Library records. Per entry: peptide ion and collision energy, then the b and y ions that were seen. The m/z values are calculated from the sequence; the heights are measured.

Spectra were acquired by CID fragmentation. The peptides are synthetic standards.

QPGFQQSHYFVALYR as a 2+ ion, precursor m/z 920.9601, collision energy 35
• 283.14, 1 (b3)
• 338.18, 7 (y2)
• 430.21, 2 (b4)
• 451.27, 9 (y3)
• 455.71, 1 (b8++)
• 466.26, 1 (y7++)
• 522.30, 22 (y4)
• 534.78, 1 (y8++)
• 537.24, 1 (b9++)
• 558.27, 2 (b5)
• 578.30, 1 (y9++)
• 621.37, 11 (y5)
• 642.33, 1 (y10++)
• 660.31, 1 (b11++)
• 686.33, 3 (b6)
• 695.83, 1 (b12++)
• 706.36, 5 (y11++)
• 752.37, 1 (b13++)
• 768.44, 22 (y6)
• 773.36, 1 (b7)
• 779.89, 6 (y12++)
• 808.40, 100 (y13++)
• 833.90, 1 (b14++)
• 856.93, 18 (y14++)
• 910.42, 1 (b8)
• 931.50, 17 (y7)
• 1068.56, 14 (y8)
• 1073.48, 3 (b9)
• 1155.59, 23 (y9)
• 1220.55, 1 (b10)
• 1283.65, 19 (y10)
• 1319.62, 2 (b11)
• 1390.65, 1 (b12)
• 1411.71, 5 (y11)
• 1503.74, 1 (b13)
• 1558.78, 1 (y12)
• 1615.80, 5 (y13)
• 1666.80, 1 (b14)
• 1712.85, 1 (y14)

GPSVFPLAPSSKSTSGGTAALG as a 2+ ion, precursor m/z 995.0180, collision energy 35
• 331.20, 1 (y4)
• 341.18, 2 (b4)
• 432.25, 1 (y5)
• 475.25, 1 (y11++)
• 488.25, 7 (b5)
• 489.27, 3 (y6)
• 546.29, 1 (y7)
• 562.28, 1 (y13++)
• 585.30, 2 (b6)
• 628.34, 1 (b13++)
• 633.32, 2 (y8)
• 646.33, 1 (y15++)
• 698.39, 10 (b7)
• 722.38, 2 (b15++)
• 734.37, 3 (y9)
• 750.89, 1 (b16++)
• 751.40, 37 (y17++)
• 769.42, 47 (b8)
• 779.40, 2 (b17++)
• 821.40, 11 (y10)
• 824.93, 18 (y18++)
• 829.92, 3 (b18++)
• 865.44, 10 (b19++)
• 866.48, 4 (b9)
• 874.46, 6 (y19++)
• 900.96, 23 (b20++)
• 917.98, 3 (y20++)
• 949.49, 12 (y11)
• 953.51, 3 (b10)
• 957.50, 34 (b21++)
• 1036.53, 2 (y12)
• 1040.54, 1 (b11)
• 1123.56, 2 (y13)
• 1168.64, 5 (b12)
• 1220.61, 100 (y14)
• 1255.67, 3 (b13)
• 1291.65, 19 (y15)
• 1356.72, 6 (b14)
• 1404.73, 3 (y16)
• 1443.75, 5 (b15)
• 1500.77, 3 (b16)
• 1501.79, 64 (y17)
• 1557.79, 2 (b17)
• 1648.85, 6 (y18)
• 1658.84, 1 (b18)
• 1729.88, 1 (b19)
• 1747.92, 1 (y19)
• 1800.91, 1 (b20)
• 1834.95, 1 (y20)

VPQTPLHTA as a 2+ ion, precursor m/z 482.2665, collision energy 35
• 191.10, 4 (y2)
• 197.13, 5 (b2)
• 221.13, 1 (y4++)
• 269.65, 5 (y5++)
• 320.18, 1 (y6++)
• 325.19, 3 (b3)
• 328.16, 3 (y3)
• 384.21, 4 (y7++)
• 387.22, 11 (b7++)
• 426.23, 7 (b4)
• 432.73, 100 (y8++)
• 437.74, 19 (b8++)
• 441.25, 1 (y4)
• 523.29, 1 (b5)
• 538.30, 14 (y5)
• 636.37, 3 (b6)
• 639.35, 10 (y6)
• 767.40, 9 (y7)
• 773.43, 6 (b7)
• 864.46, 2 (y8)
• 874.48, 1 (b8)

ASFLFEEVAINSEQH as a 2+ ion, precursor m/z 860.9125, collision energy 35
• 284.14, 2 (y2)
• 306.14, 1 (b3)
• 413.18, 8 (y3)
• 419.23, 4 (b4)
• 449.22, 1 (y8++)
• 500.21, 27 (y4)
• 566.30, 6 (b5)
• 578.27, 1 (y10++)
• 614.25, 100 (y5)
• 651.80, 1 (y11++)
• 695.34, 6 (b6)
• 708.34, 1 (y12++)
• 727.34, 71 (y6)
• 798.37, 84 (y7)
• 824.38, 15 (b7)
• 825.39, 6 (y14++)
• 897.44, 27 (y8)
• 923.45, 41 (b8)
• 994.49, 61 (b9)
• 1026.49, 20 (y9)
• 1107.57, 79 (b10)
• 1155.53, 23 (y10)
• 1221.61, 15 (b11)
• 1302.60, 16 (y11)
• 1308.65, 14 (b12)
• 1415.68, 1 (y12)
• 1437.69, 2 (b13)
• 1562.75, 1 (y13)
• 1565.75, 2 (b14)

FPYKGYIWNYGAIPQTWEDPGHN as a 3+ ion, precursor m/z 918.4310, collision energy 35
• 270.11, 1 (y5++)
• 270.12, 1 (y2)
• 297.16, 1 (b5++)
• 327.14, 2 (y3)
• 408.19, 5 (b3)
• 424.19, 16 (y4)
• 435.23, 4 (b7++)
• 478.20, 2 (y8++)
• 528.27, 3 (b8++)
• 536.29, 4 (b4)
• 539.22, 4 (y5)
• 542.23, 1 (y9++)
• 585.29, 5 (b9++)
• 590.75, 35 (y10++)
• 593.31, 4 (b5)
• 647.30, 7 (y11++)
• 666.82, 8 (b10++)
• 668.26, 5 (y6)
• 695.33, 8 (b11++)
• 711.33, 4 (y13++)
• 730.85, 30 (b12++)
• 756.37, 11 (b6)
• 787.40, 75 (b13++)
• 835.92, 12 (b14++)
• 849.88, 4 (y15++)
• 854.34, 13 (y7)
• 869.46, 38 (b7)
• 950.48, 14 (b16++)
• 955.39, 8 (y8)
• 999.46, 4 (y17++)
• 1043.51, 8 (b17++)
• 1055.53, 9 (b8)
• 1083.45, 5 (y9)
• 1108.04, 10 (b18++)
• 1165.55, 45 (b19++)
• 1169.58, 7 (b9)
• 1180.50, 100 (y10)
• 1242.59, 3 (b21++)
• 1255.08, 4 (y21++)
• 1293.59, 7 (y11)
• 1303.61, 7 (y22++)
• 1332.64, 5 (b10)
• 1364.62, 3 (y12)
• 1389.66, 12 (b11)
• 1421.64, 5 (y13)
• 1460.70, 11 (b12)
• 1573.78, 28 (b13)
• 1584.71, 1 (y14)
• 1670.84, 1 (b14)
• 1698.75, 1 (y15)

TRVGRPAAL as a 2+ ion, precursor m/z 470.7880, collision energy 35
• 203.14, 1 (y2)
• 258.16, 4 (b2)
• 264.17, 1 (y5++)
• 274.18, 1 (y3)
• 285.68, 4 (b5++)
• 334.20, 1 (b6++)
• 342.21, 1 (y7++)
• 357.22, 4 (b3)
• 369.72, 4 (b7++)
• 371.23, 6 (y4)
• 405.24, 11 (b8++)
• 414.25, 100 (b4)
• 420.26, 3 (y8++)
• 527.33, 1 (y5)
• 570.35, 4 (b5)
• 584.35, 7 (y6)
• 667.40, 1 (b6)
• 683.42, 12 (y7)
• 738.44, 2 (b7)
• 809.47, 1 (b8)
• 839.52, 1 (y8)

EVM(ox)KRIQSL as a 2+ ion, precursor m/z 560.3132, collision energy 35
• 219.13, 16 (y2)
• 229.12, 8 (b2)
• 347.19, 9 (y3)
• 372.74, 7 (y6++)
• 376.15, 7 (b3)
• 387.22, 3 (b6++)
• 446.26, 100 (y7++)
• 451.25, 25 (b7++)
• 460.28, 10 (y4)
• 494.77, 72 (b8++)
• 495.79, 99 (y8++)
• 504.25, 76 (b4)
• 616.38, 49 (y5)
• 660.35, 14 (b5)
• 744.47, 35 (y6)
• 773.43, 20 (b6)
• 891.51, 24 (y7)
• 901.49, 10 (b7)
• 988.52, 1 (b8)
• 990.58, 1 (y8)